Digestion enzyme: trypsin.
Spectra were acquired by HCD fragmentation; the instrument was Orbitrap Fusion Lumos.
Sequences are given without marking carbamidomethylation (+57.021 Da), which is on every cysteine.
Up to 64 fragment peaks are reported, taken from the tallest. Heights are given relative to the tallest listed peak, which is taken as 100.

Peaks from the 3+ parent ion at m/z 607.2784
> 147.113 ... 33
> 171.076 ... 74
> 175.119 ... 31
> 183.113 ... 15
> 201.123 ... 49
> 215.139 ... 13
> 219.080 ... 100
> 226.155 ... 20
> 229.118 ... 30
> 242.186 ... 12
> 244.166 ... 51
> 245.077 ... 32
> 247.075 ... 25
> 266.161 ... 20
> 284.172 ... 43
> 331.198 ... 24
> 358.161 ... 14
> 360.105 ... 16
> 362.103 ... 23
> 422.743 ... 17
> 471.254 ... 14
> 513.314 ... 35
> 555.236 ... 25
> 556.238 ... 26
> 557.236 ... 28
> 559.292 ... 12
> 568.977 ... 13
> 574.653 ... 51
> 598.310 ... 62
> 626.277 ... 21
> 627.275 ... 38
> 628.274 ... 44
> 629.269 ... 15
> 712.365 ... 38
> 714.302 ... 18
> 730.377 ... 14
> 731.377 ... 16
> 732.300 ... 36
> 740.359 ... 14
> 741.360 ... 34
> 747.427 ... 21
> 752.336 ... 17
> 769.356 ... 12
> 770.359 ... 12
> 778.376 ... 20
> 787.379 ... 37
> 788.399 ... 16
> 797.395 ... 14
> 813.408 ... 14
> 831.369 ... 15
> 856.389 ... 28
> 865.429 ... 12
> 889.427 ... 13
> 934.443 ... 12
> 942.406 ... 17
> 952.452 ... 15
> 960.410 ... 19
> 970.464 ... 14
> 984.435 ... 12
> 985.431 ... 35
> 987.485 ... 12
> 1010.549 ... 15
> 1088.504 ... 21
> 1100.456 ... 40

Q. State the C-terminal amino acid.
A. K, lysine.

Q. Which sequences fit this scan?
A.
  DMDELKKEVSMDDHK	very high

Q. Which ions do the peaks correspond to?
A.
| m/z | ion |
|---|---|
| 147.11 | y1 |
| 284.17 | y2 |
| 732.30 | y6 |
| 831.37 | y7 |
| 960.41 | y8 |
| 1088.50 | y9 |
| 787.38 | y13(2+) |
| 247.08 | b2 |
| 362.10 | b3 |
| 266.16 | y2-H2O |
| 942.41 | y8-H2O |
| 778.38 | y13-H2O(2+) |
| 219.08 | a2 |
| 358.16 | int. DEL |

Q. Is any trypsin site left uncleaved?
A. 2, located after K6 and K7.

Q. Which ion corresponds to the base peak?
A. What appears at m/z 219.080 is a2, namely the first 2 residues (DM), charge 1+, minus CO.

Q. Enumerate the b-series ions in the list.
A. b2 and b3.